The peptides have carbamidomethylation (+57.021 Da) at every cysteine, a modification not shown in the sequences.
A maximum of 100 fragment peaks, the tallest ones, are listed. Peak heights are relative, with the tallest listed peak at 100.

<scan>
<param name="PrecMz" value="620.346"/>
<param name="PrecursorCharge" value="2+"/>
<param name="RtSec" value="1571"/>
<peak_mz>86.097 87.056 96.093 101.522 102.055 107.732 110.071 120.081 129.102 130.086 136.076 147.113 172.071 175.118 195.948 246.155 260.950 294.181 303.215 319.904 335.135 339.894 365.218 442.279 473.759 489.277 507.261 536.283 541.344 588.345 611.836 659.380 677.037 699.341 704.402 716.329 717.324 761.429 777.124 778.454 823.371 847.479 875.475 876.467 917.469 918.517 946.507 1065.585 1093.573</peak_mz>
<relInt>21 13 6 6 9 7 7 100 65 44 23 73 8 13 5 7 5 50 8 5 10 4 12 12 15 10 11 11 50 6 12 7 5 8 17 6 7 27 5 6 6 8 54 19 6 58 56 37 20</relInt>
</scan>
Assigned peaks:
m/z 86.097: imm(L/I)
m/z 87.056: imm(N)
m/z 120.081: imm(F)
m/z 129.102: y1-H2O
m/z 130.086: y1-NH3
m/z 136.076: imm(Y)
m/z 147.113: y1
m/z 172.071: internal GN
m/z 294.181: y2
m/z 335.135: internal YGN
m/z 365.218: y3
m/z 442.279: b4
m/z 473.759: b9 2+
m/z 536.283: y5
m/z 541.344: b5
m/z 611.836: precursor-NH3 2+
m/z 699.341: y6
m/z 704.402: b6
m/z 761.429: b7
m/z 847.479: a8
m/z 875.475: b8
m/z 918.517: a9
m/z 946.507: b9
m/z 1065.585: a10
m/z 1093.573: b10
Likeliest peptide: RATIVYGNAFK (near certain, 99%)
Chemical formula: C57H90N16O15 | Calculated monoisotopic mass: 1238.6772 Da | Bonds covered: 7 of 10 | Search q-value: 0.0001 | Protein: Nephrocystin 3-like N-terminal domain-containing protein (ASPBRDRAFT_162737, A0A1L9U5M6) | Organism: Aspergillus brasiliensis | Neutral mass: 1238.677 Da | Order taken from the database: R1-I4

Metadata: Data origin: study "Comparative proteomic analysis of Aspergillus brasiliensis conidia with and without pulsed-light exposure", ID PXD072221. The sample under study is from Aspergillus brasiliensis CBS 101740. The sample: strain: CBS 101740; material: conidia; treatment: pulsed light; dose: 1.24 J/cm2. Cleavage enzyme: trypsin. Instrument for these spectra: Q Exactive HF.